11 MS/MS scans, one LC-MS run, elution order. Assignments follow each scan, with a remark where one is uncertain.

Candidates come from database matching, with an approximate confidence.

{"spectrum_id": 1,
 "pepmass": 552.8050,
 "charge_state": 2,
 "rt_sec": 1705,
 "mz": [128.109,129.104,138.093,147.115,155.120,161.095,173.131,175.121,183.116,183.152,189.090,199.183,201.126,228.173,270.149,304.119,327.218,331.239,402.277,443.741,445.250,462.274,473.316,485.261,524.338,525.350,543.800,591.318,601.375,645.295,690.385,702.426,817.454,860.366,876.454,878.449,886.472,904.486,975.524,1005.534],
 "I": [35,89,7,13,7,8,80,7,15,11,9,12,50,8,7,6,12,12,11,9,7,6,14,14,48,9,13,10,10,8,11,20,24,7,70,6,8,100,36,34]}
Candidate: VTSDTQAAALK, probability 0.99
PTMs: none
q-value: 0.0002
Protein: peptidylprolyl isomerase (BTBSAS_90081, A0A1D2KYS8)
Position in protein: 265-275
Precursor neutral mass: 1103.595 Da
Order taken from the database: A9-L10
Interpreted peaks: 147.115 -> y1+, 331.239 -> y3+, 402.277 -> y4+, 473.316 -> y5+, 601.375 -> y6+, 702.426 -> y7+, 817.454 -> y8+, 904.486 -> y9+, 1005.534 -> y10+, 201.126 -> b2+, 129.104 -> y1-H2O+, 886.472 -> y9-H2O+, 443.741 -> y9-H2O++, 183.116 -> b2-H2O+, 270.149 -> b3-H2O+, 173.131 -> a2+, 543.800 -> precursor-H2O++, 161.095 -> internal TS-CO, 189.090 -> internal TS, 304.119 -> internal TSD
Another precursor seems to contribute: KVGEVESISR (2+, m/z 552.31): 175.121 -> y1+, 228.173 -> b2+, 462.274 -> y4+, 591.318 -> y5+, 690.385 -> y6+, 876.454 -> y8+, 975.524 -> y9+

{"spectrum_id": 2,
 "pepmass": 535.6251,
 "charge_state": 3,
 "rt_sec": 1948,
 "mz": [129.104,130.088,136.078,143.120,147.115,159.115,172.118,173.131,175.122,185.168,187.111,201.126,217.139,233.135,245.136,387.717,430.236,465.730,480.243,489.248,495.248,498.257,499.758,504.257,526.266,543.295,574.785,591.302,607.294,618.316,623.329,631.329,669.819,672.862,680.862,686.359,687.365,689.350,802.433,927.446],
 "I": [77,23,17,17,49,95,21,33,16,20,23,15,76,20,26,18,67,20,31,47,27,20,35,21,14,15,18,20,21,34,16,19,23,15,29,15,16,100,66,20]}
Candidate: LKGNM[Oxidation]EIIASTPGEK picked at isotope +1, probability 0.85
PTMs: oxidation on M5
Precursor neutral mass: 1603.853 Da (M+1 peak)
Order taken from the database: L1-I7, S10-T11, P12-E14
Interpreted peaks: 147.115 -> y1+, 430.236 -> y4+, 618.316 -> y6+, 689.350 -> y7+, 802.433 -> y8+, 129.104 -> y1-H2O+, 130.088 -> y1-NH3+

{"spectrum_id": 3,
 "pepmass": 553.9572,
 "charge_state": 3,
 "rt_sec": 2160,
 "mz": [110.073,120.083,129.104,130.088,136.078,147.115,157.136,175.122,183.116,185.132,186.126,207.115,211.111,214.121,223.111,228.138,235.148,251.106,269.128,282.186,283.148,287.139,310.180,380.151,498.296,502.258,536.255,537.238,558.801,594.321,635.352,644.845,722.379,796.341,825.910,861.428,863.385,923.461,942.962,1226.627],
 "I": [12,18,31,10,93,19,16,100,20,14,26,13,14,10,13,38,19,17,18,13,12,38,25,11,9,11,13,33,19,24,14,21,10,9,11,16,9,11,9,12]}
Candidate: EELTAIEEAHAYKR, probability 0.90
PTMs: none
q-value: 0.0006
Protein: DNA-binding protein Spo0J-like (noc, A0A1D2JYU8)
Position in protein: 125-138
Precursor neutral mass: 1658.850 Da
Order taken from the database: E1-L3, E7-K13
Interpreted peaks: 175.122 -> y1+, 502.258 -> y8++, 558.801 -> y9++, 594.321 -> y10++, 644.845 -> y11++, 110.073 -> imm. H, 136.078 -> imm. Y

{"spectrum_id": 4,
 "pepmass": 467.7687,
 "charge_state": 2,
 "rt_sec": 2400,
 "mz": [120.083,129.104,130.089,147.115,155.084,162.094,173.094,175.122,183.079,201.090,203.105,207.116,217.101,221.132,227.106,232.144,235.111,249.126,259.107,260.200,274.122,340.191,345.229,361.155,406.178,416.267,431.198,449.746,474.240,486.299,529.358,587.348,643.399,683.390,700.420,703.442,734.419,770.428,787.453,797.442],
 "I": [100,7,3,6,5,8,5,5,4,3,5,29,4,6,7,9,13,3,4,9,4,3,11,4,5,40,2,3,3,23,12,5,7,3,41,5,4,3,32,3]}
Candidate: FSGNIALGR, probability 0.90
PTMs: none
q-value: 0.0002
Precursor neutral mass: 933.523 Da
Order taken from the database: none
Interpreted peaks: 175.122 -> y1+, 232.144 -> y2+, 345.229 -> y3+, 416.267 -> y4+, 529.358 -> y5+, 643.399 -> y6+, 700.420 -> y7+, 787.453 -> y8+, 235.111 -> b2+, 406.178 -> b4+, 683.390 -> y7-NH3+, 770.428 -> y8-NH3+, 217.101 -> b2-H2O+, 274.122 -> b3-H2O+, 207.116 -> a2+, 259.107 -> internal SGN, 120.083 -> imm. F

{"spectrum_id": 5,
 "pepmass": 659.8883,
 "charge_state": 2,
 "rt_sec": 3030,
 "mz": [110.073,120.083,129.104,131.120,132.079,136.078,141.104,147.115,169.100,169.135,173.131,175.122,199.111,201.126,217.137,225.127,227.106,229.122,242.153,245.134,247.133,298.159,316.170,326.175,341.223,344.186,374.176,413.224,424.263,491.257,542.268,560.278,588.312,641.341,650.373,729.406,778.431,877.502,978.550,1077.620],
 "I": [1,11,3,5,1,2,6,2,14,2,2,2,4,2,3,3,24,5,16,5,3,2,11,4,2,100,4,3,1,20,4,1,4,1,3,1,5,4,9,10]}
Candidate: LQVTVQSQLFR, probability 0.99
PTMs: none
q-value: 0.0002
Protein: ABC transporter ATP-binding protein (potA, A0A1D2K0H1)
Position in protein: 291-301
Precursor neutral mass: 1317.762 Da
Order taken from the database: L1-Q2, S7-F10
Interpreted peaks: 175.122 -> y1+, 650.373 -> y5+, 778.431 -> y6+, 877.502 -> y7+, 978.550 -> y8+, 1077.620 -> y9+, 242.153 -> b2+, 341.223 -> b3+, 225.127 -> b2-NH3+, 424.263 -> b4-H2O+, 120.083 -> imm. F

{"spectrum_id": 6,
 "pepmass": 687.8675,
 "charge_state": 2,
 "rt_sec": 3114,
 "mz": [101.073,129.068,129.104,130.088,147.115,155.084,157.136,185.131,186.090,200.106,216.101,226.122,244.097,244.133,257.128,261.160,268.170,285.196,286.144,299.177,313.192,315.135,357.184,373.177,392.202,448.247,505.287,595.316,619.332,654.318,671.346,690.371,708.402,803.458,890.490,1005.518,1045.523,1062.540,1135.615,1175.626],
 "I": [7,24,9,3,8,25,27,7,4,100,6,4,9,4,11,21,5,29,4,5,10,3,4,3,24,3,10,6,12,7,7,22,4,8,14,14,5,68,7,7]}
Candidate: GAAIGDSLANIMNK, probability 0.99
PTMs: none
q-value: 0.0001
Protein: Arginine--tRNA ligase (argS, A0A2X0RJB0)
Position in protein: 145-158
Precursor neutral mass: 1373.720 Da
Order taken from the database: G1-A2
Interpreted peaks: 147.115 -> y1+, 261.160 -> y2+, 392.202 -> y3+, 505.287 -> y4+, 619.332 -> y5+, 690.371 -> y6+, 803.458 -> y7+, 890.490 -> y8+, 1005.518 -> y9+, 1062.540 -> y10+, 1175.626 -> y11+, 129.068 -> b2+, 200.106 -> b3+, 313.192 -> b4+, 129.104 -> y1-H2O+, 130.088 -> y1-NH3+, 244.133 -> y2-NH3+, 1045.523 -> y10-NH3+, 101.073 -> a2+, 285.196 -> a4+, 157.136 -> internal AI-CO, 185.131 -> internal AI, 186.090 -> internal AN, 286.144 -> internal IGD, 299.177 -> internal LAN, 357.184 -> internal AIGD, 373.177 -> internal IGDS

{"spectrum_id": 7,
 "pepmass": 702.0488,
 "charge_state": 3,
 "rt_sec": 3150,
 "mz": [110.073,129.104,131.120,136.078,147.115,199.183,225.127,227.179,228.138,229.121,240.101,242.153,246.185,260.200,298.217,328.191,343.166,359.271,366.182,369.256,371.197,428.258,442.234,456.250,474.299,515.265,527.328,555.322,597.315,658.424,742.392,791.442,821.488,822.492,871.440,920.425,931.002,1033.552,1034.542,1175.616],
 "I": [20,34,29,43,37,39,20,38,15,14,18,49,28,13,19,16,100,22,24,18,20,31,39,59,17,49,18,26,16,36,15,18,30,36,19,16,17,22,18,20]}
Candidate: KYIESAVIESIEQVPNER, probability 0.90
PTMs: none
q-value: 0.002
Protein: Rqc2 homolog RqcH (fbnA, A0A1D2KVW8)
Position in protein: 81-98
Precursor neutral mass: 2103.125 Da
Order taken from the database: K1-V7, I8-I11, Q13-V14, P15-R18
Interpreted peaks: 515.265 -> y4+, 742.392 -> y6+, 871.440 -> y7+, 791.442 -> b7+, 136.078 -> imm. Y

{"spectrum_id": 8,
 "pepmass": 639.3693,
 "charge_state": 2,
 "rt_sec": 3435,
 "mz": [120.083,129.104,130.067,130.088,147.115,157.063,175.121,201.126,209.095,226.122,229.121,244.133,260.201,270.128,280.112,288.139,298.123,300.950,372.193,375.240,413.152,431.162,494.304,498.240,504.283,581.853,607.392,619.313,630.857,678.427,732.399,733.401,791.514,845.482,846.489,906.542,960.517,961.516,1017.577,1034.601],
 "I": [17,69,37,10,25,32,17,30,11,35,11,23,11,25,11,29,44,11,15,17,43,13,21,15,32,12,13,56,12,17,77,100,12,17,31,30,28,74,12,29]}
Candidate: ATDNGVLILFSK, probability 0.80; FNKRLQTTGGR, probability 0.05
Different peptides fit this precursor.
Precursor neutral mass: 1276.724 Da
Interpreted peaks for the first candidate: 147.115 -> y1+, 494.304 -> y4+, 607.392 -> y5+, 130.088 -> y1-NH3+, 630.857 -> precursor-NH3++, 120.083 -> imm. F

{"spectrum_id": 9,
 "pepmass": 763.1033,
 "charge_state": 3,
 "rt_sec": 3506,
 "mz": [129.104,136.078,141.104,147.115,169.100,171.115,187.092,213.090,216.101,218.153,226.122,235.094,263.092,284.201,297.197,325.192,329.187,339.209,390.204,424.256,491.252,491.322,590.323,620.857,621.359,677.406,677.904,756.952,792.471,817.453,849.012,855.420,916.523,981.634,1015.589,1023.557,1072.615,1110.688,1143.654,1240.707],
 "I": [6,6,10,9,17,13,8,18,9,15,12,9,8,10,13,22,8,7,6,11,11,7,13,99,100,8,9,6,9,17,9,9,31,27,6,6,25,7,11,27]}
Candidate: MMSQILATTSLEPVVAQAIKR, probability 0.90
PTMs: none
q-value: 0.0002
Precursor neutral mass: 2286.288 Da
Order taken from the database: S3-I5, T8-L11, P13-R21
Interpreted peaks: 981.634 -> y9+, 491.322 -> y9++, 1110.688 -> y10+, 756.952 -> y14++, 792.471 -> y15++, 849.012 -> y16++, 263.092 -> b2+, 235.094 -> a2+
Another precursor seems to contribute: IGLPAGVVNIVTGDAK (2+, m/z 762.45): 147.115 -> y1+, 171.115 -> b2+, 218.153 -> y2+, 284.201 -> b3+, 390.204 -> y4+, 491.252 -> y5+, 590.323 -> y6+, 817.453 -> y8+, 916.523 -> y9+, 1015.589 -> y10+, 1072.615 -> y11+, 1143.654 -> y12+, 1240.707 -> y13+

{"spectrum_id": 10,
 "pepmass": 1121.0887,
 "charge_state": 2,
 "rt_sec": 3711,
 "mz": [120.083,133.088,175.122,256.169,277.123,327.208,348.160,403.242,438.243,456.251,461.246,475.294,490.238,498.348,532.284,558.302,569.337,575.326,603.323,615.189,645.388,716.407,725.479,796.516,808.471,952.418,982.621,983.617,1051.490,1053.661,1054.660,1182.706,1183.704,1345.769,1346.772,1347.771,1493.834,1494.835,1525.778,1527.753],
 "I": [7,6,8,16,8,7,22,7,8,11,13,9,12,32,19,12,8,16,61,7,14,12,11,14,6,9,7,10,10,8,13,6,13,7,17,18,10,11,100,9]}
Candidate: AALFEAIPADEYAAYAVLQSK, probability 0.90
PTMs: none
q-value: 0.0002
Precursor neutral mass: 2240.163 Da
Order taken from the database: A1-L3, P8-A14, Y15-V17, L18-K21
Interpreted peaks: 475.294 -> y4+, 808.471 -> y7+, 1525.778 -> y14+, 256.169 -> b3+, 403.242 -> b4+, 532.284 -> b5+, 603.323 -> b6+, 716.407 -> b7+, 575.326 -> a6+, 277.123 -> internal FE, 348.160 -> internal FEA, 461.246 -> internal ALFE, 120.083 -> imm. F

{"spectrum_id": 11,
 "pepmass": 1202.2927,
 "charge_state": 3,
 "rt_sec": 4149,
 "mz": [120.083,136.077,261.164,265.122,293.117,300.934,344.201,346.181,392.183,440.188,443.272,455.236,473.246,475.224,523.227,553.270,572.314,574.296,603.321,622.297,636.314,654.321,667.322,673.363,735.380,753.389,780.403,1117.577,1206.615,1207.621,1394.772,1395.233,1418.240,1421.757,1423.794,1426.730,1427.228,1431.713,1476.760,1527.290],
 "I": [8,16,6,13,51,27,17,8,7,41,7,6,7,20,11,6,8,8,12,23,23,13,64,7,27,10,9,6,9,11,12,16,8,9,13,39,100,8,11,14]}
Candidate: YEFLTVPTFIDVASGEVLSDSKPDTIIPFM[Oxidation]EK, probability 0.90
PTMs: oxidation on M30
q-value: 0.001
Protein: Glutaredoxin (BTBSAS_140013, A0A1D2K7X3)
Position in protein: 54-85
Precursor neutral mass: 3603.856 Da
Order taken from the database: Y1-E2, P7-D20, S21-K22, P23-I26, P28-K32
Interpreted peaks: 667.322 -> y5+, 780.403 -> y6+, 1206.615 -> y10+, 1421.757 -> y12+, 1426.730 -> y26++, 293.117 -> b2+, 440.188 -> b3+, 553.270 -> b4+, 654.321 -> b5+, 753.389 -> b6+, 603.321 -> y5-CH4SO+, 1418.240 -> y26-NH3++, 636.314 -> b5-H2O+, 735.380 -> b6-H2O+, 265.122 -> a2+, 261.164 -> internal FL, 346.181 -> internal PTF, 574.296 -> internal PTFID, 673.363 -> internal PTFIDV, 120.083 -> imm. F, 136.077 -> imm. Y, 1207.621 -> y10+ isotope, 1427.228 -> y26++ isotope

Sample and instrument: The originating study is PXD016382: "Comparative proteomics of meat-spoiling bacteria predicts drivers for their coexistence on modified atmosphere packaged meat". The protein sample was treated with trypsin for digestion. Acquisition details: instrument Q Exactive HF-X, fragmentation HCD.